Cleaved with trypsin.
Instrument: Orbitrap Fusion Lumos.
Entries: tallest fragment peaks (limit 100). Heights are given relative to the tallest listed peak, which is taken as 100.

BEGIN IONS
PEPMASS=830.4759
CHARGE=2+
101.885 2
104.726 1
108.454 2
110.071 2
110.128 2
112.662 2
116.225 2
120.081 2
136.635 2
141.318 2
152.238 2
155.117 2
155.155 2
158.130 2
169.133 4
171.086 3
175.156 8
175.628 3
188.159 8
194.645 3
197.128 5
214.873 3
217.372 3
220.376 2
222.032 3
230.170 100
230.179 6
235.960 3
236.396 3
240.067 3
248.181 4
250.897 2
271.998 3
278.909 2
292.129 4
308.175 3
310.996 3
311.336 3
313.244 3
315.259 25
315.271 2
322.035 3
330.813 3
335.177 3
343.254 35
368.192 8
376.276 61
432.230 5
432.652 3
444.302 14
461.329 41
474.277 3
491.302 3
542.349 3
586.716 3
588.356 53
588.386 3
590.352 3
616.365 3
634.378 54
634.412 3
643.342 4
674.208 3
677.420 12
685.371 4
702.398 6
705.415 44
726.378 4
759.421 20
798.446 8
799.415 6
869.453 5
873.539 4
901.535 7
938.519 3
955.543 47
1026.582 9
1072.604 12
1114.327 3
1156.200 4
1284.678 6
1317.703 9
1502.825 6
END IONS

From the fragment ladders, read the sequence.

With m/z 830.4759 and charge 2+, the precursor has a neutral mass of 1658.937 Da.

y ladder, read from the C-terminal end, beginning with water plus a proton (19.018):
y1 376.276: +357.258 = K(+229.16)
y2 491.302: +115.026 = D
y3 588.356: +97.054 = P
y4 702.398: +114.042 = N
y5 759.421: +57.023 = G
y7 955.543: +196.122 = a gap, perhaps P + V
y8 1026.582: +71.039 = A
y10 1317.703: +291.121 = a gap, perhaps Q + Y
What is left from the last y ion to MH+: 342.24 = L/I with the terminal +229.16

The b series goes from the N-terminus, and its starting value is a proton (1.007):
b1 343.254: +342.247 = L/I with the terminal +229.16
b2 444.302: +101.048 = T
b3 634.378: +190.076 = W(+3.99)
b4 705.415: +71.037 = A
b6 901.535: +196.120 = a gap, perhaps P + V
b8 1072.604: +171.069 = a gap, perhaps G + N
b10 1284.678: +212.074 = a gap, perhaps D + P
Spacing between the final b ion and MH+ minus water: 357.26 = K(+229.16)

Partial sequence: (tmt)-LTW(kyn)A[196.120 Da]GNPDK(tmt). Any L could be I.

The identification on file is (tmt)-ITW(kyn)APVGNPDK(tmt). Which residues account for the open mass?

196.120 = PV (calculated 196.121)
Peptide mass: 1658.940 Da (calculated).

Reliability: 90%
Matched peaks: 169.133: internal PV-CO; 197.128: internal PV; 230.170: whole tag; 292.129: internal TW(kyn); 315.259: a1; 343.254: b1; 368.192: internal PVGN; 376.276: y1; 444.302: b2; 474.277: y2-NH3; 491.302: y2; 588.356: y3; 616.365: b3-H2O; 634.378: b3; 677.420: a4; 685.371: y4-NH3; 702.398: y4; 705.415: b4; 759.421: y5; 873.539: a6; 901.535: b6; 938.519: y7-NH3; 955.543: y7; 1026.582: y8; 1072.604: b8; 1284.678: b10; 1317.703: y10